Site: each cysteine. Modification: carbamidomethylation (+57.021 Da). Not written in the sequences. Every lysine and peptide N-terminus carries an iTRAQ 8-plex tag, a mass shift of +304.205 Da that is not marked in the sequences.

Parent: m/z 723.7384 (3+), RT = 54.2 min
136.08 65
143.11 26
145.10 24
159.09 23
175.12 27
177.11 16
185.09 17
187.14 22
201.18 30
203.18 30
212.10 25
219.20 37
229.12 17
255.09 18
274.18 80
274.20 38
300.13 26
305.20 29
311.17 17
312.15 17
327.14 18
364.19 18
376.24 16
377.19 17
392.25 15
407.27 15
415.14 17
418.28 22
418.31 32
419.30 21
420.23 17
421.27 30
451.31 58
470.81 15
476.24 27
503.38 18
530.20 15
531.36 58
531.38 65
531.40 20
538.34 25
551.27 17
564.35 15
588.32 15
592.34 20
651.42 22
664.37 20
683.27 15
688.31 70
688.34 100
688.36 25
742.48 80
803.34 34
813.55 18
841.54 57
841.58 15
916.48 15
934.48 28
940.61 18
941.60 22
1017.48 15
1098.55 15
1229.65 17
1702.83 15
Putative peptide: ILPNVVVLTIDPDSDVR
Match confidence: 99%
Modified residues: only the fixed ones; Formula: C90[13C]7H165N24[15N]O30; Calculated monoisotopic mass: 2168.2359 Da; Mass error: -19.6 ppm; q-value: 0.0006; Neutral mass: 2168.193 Da
Ion assignments: y1 = 175.12; y2 = 274.18; int(PNV) = 311.17; y4 = 476.24; a2 = 503.38; b2 = 531.38; y6 = 688.34; b4 = 742.48; y7 = 803.34; a5 = 813.55; b5 = 841.54; b6 = 940.61; y9 = 1017.48; y11 = 1229.65

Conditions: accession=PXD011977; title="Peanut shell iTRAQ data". This one is from Arachis hypogaea. Sample details: run type: fraction series; material: shell; extract: high-pH reversed-phase peptide fraction; itraq channels: mixed treatment conditions. The peptides result from digestion with trypsin. Note that the instrument was TripleTOF 5600.